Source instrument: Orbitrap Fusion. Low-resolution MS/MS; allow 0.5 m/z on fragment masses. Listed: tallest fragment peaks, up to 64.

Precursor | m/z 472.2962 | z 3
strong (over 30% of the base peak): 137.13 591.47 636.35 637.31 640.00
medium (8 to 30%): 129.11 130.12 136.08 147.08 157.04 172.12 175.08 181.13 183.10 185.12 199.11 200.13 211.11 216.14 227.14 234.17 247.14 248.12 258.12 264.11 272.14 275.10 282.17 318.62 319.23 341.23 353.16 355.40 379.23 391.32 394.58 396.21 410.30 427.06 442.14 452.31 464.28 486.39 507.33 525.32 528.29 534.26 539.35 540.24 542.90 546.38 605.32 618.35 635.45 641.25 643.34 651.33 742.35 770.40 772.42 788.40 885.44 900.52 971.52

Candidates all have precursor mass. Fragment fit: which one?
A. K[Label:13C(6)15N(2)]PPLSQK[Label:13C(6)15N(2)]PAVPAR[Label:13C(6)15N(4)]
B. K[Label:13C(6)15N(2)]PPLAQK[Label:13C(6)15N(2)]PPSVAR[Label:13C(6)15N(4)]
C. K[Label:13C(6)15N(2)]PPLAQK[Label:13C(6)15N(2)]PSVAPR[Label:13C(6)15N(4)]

(C)

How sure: 0.99
Identified fragments:
m/z 185.12: y1
m/z 216.14: b2-H2O
m/z 234.17: b2
m/z 258.12: b5 2+ or y7 3+
m/z 264.11: y2-H2O
m/z 282.17: y2
m/z 353.16: y3
m/z 452.31: y4
m/z 486.39: y9 2+
m/z 539.35: y5
m/z 540.24: y5 isotope
m/z 542.90: y10 2+
m/z 591.47: y11 2+
m/z 636.35: y6
m/z 637.31: y6 isotope
m/z 640.00: y12 2+
m/z 643.34: b6
m/z 772.42: y7
m/z 900.52: y8
m/z 971.52: y9